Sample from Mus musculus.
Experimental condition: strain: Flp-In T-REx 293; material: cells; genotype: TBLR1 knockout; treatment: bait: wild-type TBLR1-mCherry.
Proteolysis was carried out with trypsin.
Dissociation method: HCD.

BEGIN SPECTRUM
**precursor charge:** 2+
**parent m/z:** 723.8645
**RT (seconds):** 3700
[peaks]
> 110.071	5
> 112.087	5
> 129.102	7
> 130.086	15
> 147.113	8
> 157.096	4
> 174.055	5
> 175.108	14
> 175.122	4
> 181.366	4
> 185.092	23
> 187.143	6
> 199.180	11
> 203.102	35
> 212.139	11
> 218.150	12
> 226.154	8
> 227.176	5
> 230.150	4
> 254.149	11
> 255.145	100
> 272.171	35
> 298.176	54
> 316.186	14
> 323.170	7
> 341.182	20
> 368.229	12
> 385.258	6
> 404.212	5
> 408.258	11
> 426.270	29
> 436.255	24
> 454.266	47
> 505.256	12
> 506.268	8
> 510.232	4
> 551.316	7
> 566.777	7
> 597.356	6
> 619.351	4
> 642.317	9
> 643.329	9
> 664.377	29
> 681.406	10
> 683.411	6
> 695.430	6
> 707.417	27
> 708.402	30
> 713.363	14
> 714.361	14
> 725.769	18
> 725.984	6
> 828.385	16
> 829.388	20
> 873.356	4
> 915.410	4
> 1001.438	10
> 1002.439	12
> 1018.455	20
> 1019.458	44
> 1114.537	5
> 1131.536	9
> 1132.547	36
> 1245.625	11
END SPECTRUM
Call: TTIIW(kyn)DAHTGEAK (confidence 90%)
PTMs: oxidation to kynurenine on W5; Formula: C63H99N17O22; Calculated monoisotopic mass: 1445.7151 Da; Precursor mass error: -0.4 ppm; Share of listed intensity explained: 31%; Neutral mass: 1445.714 Da
Assigned peaks: 110.071 (imm H), 129.102 (y1-H2O), 130.086 (y1-NH3), 147.113 (y1), 175.108 (a2), 185.092 (b2-H2O), 203.102 (b2), 218.150 (y2), 298.176 (b3-H2O), 316.186 (b3), 404.212 (y4), 505.256 (y5), 619.351 (b5), 642.317 (y6), 713.363 (y7), 828.385 (y8), 1001.438 (y9-NH3), 1002.439 (y9-NH3 13C), 1018.455 (y9), 1114.537 (y10-NH3), 1131.536 (y10)